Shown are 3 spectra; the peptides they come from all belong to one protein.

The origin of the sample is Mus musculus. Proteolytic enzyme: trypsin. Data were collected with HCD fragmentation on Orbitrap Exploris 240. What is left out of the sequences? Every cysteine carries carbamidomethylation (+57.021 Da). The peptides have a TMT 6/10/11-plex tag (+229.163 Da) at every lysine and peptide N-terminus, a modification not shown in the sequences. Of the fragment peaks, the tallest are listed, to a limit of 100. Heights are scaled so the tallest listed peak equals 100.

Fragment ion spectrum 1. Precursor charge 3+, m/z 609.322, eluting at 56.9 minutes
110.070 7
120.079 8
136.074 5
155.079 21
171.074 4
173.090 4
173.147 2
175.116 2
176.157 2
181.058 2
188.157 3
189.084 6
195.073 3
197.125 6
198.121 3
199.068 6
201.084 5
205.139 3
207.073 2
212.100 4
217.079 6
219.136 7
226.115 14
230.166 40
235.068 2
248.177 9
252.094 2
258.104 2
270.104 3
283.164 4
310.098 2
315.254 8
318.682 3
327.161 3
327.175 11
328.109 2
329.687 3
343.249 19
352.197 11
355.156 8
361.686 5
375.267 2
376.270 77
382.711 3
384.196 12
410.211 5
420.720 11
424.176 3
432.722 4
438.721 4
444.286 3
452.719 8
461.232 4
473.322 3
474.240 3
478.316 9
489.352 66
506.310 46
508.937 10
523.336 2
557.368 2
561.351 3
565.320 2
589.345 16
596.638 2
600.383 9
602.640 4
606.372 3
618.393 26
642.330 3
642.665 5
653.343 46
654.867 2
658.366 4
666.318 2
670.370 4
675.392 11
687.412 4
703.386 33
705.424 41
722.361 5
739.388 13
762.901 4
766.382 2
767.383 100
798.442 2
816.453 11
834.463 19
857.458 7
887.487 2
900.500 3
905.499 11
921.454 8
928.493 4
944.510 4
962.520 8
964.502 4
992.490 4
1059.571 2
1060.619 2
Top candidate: LYM[Oxidation]NPGAESELK - secure
Ion assignments:
ion	m/z
Imm-Y	136.074
int PG	155.079
int AE-CO	173.090
int ES-CO	189.084
int ES-H2O	199.068
int AE	201.084
int NP	212.100
int ES	217.079
int PGA	226.115
cleaved tag	230.166
int GAE	258.104
a1	315.254
b1	343.249
int PGAE	355.156
y1	376.270
a2	478.316
y2	489.352
b2	506.310
b3-CH4SO	589.345
y3-H2O	600.383
y3	618.393
b3	653.343
y4-H2O	687.412
b4-CH4SO	703.386
y4	705.424
a4	739.388
b4	767.383
y5-H2O	816.453
y5	834.463
b6-CH4SO	857.458
y6-H2O	887.487
y6	905.499
b6	921.454
b7-CH4SO	928.493
y7-H2O	944.510
y7	962.520
a7	964.502
b7	992.490
y8	1059.571

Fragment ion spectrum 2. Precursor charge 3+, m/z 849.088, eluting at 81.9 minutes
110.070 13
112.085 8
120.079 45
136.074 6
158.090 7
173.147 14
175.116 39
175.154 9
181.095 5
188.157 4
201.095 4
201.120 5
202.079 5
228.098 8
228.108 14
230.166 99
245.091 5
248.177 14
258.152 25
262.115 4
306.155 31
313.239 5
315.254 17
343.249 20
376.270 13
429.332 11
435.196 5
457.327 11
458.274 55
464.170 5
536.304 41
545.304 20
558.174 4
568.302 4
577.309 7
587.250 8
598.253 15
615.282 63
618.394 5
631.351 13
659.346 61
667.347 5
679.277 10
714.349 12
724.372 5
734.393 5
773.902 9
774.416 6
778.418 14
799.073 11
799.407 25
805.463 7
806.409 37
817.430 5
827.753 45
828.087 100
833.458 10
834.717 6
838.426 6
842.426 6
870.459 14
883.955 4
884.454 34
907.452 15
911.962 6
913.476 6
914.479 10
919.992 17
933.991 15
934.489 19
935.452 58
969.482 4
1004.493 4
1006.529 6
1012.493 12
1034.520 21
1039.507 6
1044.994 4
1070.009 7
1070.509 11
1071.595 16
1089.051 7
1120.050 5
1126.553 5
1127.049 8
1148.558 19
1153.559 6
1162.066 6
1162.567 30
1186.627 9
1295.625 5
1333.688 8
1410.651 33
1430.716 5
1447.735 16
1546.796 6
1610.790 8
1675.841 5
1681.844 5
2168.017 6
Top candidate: LDSNFEVNFDKVPM[Oxidation]EMR - secure
Ion assignments:
ion	m/z
Imm-R-NH3	112.085
Imm-F	120.079
y1-NH3	158.090
y1	175.116
cleaved tag	230.166
y2	306.155
a1	315.254
b1	343.249
y3	435.196
b2	458.274
int DSNF	464.170
y7-CH4SO++	536.304
b3	545.304
y7++	568.302
y5-CH4SO	615.282
a4	631.351
b4	659.346
y5	679.277
y6-CH4SO	714.349
int NFDK	734.393
a5	778.418
b5	806.409
precursor-CH4SO+++	827.753
precursor-CH4SO+++ isotope	828.087
b11++	884.454
a6	907.452
b12++	933.991
b12++ isotope	934.489
b6	935.452
a7	1006.529
b7	1034.520
y7-CH4SO	1071.595
b8	1148.558
y8-CH4SO	1186.627
b9	1295.625
y9-CH4SO	1333.688
b10	1410.651
y10-CH4SO	1447.735
y11-CH4SO	1546.796
y11	1610.790
y12-CH4SO	1675.841

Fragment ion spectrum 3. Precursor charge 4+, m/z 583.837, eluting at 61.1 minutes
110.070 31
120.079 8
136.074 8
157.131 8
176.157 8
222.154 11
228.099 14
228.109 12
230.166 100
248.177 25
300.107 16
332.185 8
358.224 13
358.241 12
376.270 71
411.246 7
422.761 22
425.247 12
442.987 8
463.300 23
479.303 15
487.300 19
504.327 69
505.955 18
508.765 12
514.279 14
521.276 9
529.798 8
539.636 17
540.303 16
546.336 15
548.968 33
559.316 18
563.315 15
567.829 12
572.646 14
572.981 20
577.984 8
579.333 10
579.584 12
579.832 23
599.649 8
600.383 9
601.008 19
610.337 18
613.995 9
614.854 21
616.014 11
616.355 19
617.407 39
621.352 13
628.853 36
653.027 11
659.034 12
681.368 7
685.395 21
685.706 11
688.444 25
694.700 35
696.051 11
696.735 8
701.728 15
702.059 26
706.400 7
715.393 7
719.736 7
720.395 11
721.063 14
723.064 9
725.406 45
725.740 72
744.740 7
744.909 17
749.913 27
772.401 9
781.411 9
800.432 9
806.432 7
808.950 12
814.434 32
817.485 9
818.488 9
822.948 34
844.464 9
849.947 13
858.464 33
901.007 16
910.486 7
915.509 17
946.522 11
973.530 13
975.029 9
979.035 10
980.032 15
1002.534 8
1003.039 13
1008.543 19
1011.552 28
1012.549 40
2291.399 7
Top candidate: QKELCRIEEALQK - secure
Ion assignments:
ion	m/z
cleaved tag	230.166
b1	358.224
b2++	358.241
y1	376.270
b3++	422.761
b6+++	425.247
b4++	479.303
y2-NH3	487.300
y2	504.327
b8+++	505.955
b9+++	548.968
b5++	559.316
b10+++	572.646
b10+++ isotope	572.981
precursor-H2O++++	579.333
precursor-NH3++++	579.584
precursor-NH3++++ isotope	579.832
y3-NH3	600.383
b11+++	610.337
y3	617.407
b6-NH3++	628.853
b12+++	653.027
b7-NH3++	685.395
y4	688.444
y10++	744.909
b8-NH3++	749.913
y11-H2O++	800.432
b9-NH3++	814.434
y5	817.485
y5 isotope	818.488
b9++	822.948
b10-NH3++	849.947
b10++	858.464
y6	946.522
b12++	979.035

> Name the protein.
Intermembrane lipid transfer protein VPS13C (Vps13c, Q8BX70).